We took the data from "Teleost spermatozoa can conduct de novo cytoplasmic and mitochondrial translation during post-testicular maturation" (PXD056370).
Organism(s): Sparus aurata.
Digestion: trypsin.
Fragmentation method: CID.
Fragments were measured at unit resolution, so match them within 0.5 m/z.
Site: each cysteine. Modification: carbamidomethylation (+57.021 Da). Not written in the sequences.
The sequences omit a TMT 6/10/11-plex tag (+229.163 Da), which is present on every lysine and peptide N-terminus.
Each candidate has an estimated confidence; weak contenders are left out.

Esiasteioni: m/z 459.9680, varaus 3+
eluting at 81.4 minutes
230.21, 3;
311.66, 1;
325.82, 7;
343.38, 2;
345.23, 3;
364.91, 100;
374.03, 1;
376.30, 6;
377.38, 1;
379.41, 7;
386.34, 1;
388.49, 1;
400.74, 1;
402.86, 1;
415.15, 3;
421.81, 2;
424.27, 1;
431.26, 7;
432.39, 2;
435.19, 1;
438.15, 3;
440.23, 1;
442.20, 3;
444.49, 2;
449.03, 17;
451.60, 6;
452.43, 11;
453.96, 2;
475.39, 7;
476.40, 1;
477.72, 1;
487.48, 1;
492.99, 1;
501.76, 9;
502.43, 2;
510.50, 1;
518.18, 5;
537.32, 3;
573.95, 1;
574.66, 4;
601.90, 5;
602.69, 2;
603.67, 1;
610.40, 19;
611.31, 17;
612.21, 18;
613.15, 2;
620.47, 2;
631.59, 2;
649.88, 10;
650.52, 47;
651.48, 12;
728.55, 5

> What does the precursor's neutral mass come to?
The expression (m/z − 1.00728) × 3 evaluates to 1376.882 Da.

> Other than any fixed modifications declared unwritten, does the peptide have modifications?
Negative.

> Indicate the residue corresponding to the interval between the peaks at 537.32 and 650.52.
Gap 113.20: leucine or isoleucine (L/I), residue mass 113.08.

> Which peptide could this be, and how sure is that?
- GHLLPGVVK (0.99)

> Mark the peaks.
b4^2	325.82
y5^2	364.91
y1	376.30
y1+i	377.38
b7^2	452.43
y2	475.39
y2+i	476.40
b8^2	501.76
b3	537.32
y4	631.59
b4	650.52
b4+i	651.48
y5	728.55

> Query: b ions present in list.
b3, b4, b7 and b8.

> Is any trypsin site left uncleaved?
None.